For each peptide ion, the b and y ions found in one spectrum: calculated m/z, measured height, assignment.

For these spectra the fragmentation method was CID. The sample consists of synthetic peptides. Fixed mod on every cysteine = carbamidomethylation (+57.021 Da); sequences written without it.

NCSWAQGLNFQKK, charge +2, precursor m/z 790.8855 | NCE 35
275.081 26 "b2";
275.208 26 "y2";
362.113 14 "b3";
389.235 7 "y6²⁺";
403.266 5 "y3";
481.775 4 "y8²⁺";
517.293 13 "y9²⁺";
548.192 16 "b4";
550.335 23 "y4";
610.333 35 "y10²⁺";
619.229 16 "b5";
653.849 65 "y11²⁺";
664.378 40 "y5";
733.864 47 "y12²⁺";
747.288 62 "b6";
777.462 29 "y6";
804.309 6 "b7";
834.483 100 "y7";
917.393 11 "b8";
962.542 44 "y8";
1031.436 4 "b9";
1033.579 89 "y9";
1178.505 10 "b10";
1219.658 42 "y10";
1306.563 37 "b11";
1306.690 37 "y11";
1434.658 34 "b12"

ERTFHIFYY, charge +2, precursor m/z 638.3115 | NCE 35
182.081 1 "y1";
286.151 1 "b2";
336.167 8 "b5²⁺";
345.145 21 "y2";
387.199 1 "b3";
392.709 25 "b6²⁺";
445.216 1 "y6²⁺";
466.243 63 "b7²⁺";
492.213 8 "y3";
534.267 36 "b4";
547.775 100 "b8²⁺";
573.790 4 "y8²⁺";
605.297 3 "y4";
671.326 19 "b5";
742.356 3 "y5";
784.410 38 "b6";
889.424 1 "y6";
931.478 31 "b7";
990.472 1 "y7";
1094.542 2 "b8"

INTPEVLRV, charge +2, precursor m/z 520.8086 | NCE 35
228.134 32 "b2";
274.187 9 "y2";
329.182 43 "b3";
356.721 6 "y6²⁺";
387.271 9 "y3";
407.245 27 "y7²⁺";
426.235 1 "b4";
462.269 20 "b8²⁺";
464.267 2 "y8²⁺";
486.340 5 "y4";
555.277 1 "b5";
615.382 4 "y5";
654.346 2 "b6";
712.435 100 "y6";
767.430 4 "b7";
813.483 51 "y7";
923.531 1 "b8";
927.526 4 "y8"

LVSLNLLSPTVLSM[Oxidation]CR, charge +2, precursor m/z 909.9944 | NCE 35
300.192 1 "b3";
335.150 1 "y2";
413.276 1 "b4";
482.185 4 "y3";
490.239 1 "y8²⁺";
527.319 3 "b5";
569.217 14 "y4";
640.403 8 "b6";
646.839 1 "y11²⁺";
682.301 24 "y5";
703.860 1 "y12²⁺";
753.487 12 "b7";
760.402 4 "y13²⁺";
781.370 5 "y6";
803.918 7 "y14²⁺";
840.519 11 "b8";
853.452 1 "y15²⁺";
882.417 3 "y7";
937.572 1 "b9";
979.470 85 "y8";
1038.619 2 "b10";
1066.502 100 "y9";
1137.688 8 "b11";
1179.586 42 "y10";
1250.772 7 "b12";
1292.670 8 "y11";
1337.804 1 "b13";
1406.713 7 "y12";
1484.839 1 "b14";
1519.797 1 "y13";
1606.829 1 "y14";
1644.870 1 "b15"

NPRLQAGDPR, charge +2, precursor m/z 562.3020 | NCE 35
175.119 4 "y1";
212.103 1 "b2";
258.132 1 "y5²⁺";
272.172 69 "y2";
305.177 1 "b5²⁺";
322.162 1 "y6²⁺";
368.204 1 "b3";
369.206 1 "b7²⁺";
387.199 1 "y3";
426.720 1 "b8²⁺";
444.220 1 "y4";
475.246 1 "b9²⁺";
481.288 1 "b4";
505.281 1 "y9²⁺";
515.257 1 "y5";
609.347 1 "b5";
643.316 1 "y6";
680.384 1 "b6";
737.405 1 "b7";
756.400 1 "y7";
852.432 100 "b8";
912.501 1 "y8";
949.485 1 "b9"

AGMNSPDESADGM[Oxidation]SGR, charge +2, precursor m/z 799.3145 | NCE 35
232.140 1 "y2";
260.106 1 "b3";
319.172 5 "y3";
374.149 5 "b4";
461.181 12 "b5";
466.208 2 "y4";
523.229 23 "y5";
558.234 1 "b6";
569.227 13 "y11²⁺";
612.743 6 "y12²⁺";
638.256 16 "y6";
669.765 9 "y13²⁺";
673.261 7 "b7";
709.293 16 "y7";
735.285 8 "y14²⁺";
763.796 7 "y15²⁺";
889.336 4 "b9";
925.368 13 "y9";
960.373 5 "b10";
1040.395 5 "y10";
1075.400 14 "b11";
1137.448 100 "y11";
1224.480 29 "y12";
1279.457 3 "b13";
1338.523 3 "y13";
1366.489 2 "b14";
1423.510 1 "b15"

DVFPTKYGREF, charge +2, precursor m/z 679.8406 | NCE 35
215.103 4 "b2";
295.129 4 "y2";
336.161 1 "y5²⁺";
362.171 4 "b3";
400.208 5 "y6²⁺";
426.219 1 "b7²⁺";
450.732 4 "y7²⁺";
451.230 4 "y3";
459.224 1 "b4";
499.259 74 "y8²⁺";
508.251 12 "y4";
532.780 18 "b9²⁺";
560.271 1 "b5";
572.793 69 "y9²⁺";
597.301 100 "b10²⁺";
622.327 25 "y10²⁺";
671.315 46 "y5";
688.366 1 "b6";
799.410 10 "y6";
851.430 4 "b7";
900.457 7 "y7";
908.451 1 "b8";
997.510 45 "y8";
1064.552 20 "b9";
1144.579 3 "y9";
1193.595 5 "b10";
1243.647 1 "y10"